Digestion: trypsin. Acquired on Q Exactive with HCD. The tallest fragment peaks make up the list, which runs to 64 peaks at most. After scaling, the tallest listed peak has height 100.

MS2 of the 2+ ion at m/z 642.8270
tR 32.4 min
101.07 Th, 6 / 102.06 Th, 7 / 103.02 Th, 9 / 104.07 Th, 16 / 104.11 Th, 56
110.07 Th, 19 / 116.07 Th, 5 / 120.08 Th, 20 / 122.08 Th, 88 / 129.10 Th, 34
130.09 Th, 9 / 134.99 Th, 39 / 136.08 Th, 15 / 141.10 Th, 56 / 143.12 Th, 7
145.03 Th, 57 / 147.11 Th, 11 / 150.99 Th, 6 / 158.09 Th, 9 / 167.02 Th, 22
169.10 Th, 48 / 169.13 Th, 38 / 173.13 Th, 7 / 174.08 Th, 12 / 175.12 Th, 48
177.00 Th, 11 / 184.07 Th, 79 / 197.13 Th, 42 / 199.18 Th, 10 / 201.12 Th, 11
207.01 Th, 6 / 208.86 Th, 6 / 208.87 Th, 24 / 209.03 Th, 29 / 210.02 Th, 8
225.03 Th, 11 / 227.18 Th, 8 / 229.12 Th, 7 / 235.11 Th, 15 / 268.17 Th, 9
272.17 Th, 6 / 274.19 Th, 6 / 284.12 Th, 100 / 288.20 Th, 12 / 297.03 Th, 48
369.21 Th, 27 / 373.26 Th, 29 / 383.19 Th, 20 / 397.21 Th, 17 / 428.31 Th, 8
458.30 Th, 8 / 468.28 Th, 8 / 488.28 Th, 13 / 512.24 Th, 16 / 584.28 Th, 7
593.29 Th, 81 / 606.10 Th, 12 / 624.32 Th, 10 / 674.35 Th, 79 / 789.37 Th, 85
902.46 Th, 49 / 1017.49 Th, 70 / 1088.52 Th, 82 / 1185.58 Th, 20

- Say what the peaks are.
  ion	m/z
y1	175.12
y2	274.19
y3	373.26
y4	488.28
y6	674.35
y7	789.37
y8	902.46
y9	1017.49
y10	1088.52
y11	1185.58
y11++	593.29
b2	197.13
b3	268.17
b4	383.19
y1-NH3	158.09
y11-H2O++	584.28
a2	169.13
int PAD	284.12
int PADI	397.21
int PADID	512.24
immonium E	102.06

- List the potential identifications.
  VPADIDGEDVVR, 99%

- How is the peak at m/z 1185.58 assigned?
  The ion observed at m/z 1185.58 is y11. It represents the last 11 residues (PADIDGEDVVR), charge 1+.

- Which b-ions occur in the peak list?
  b2, b3 and b4.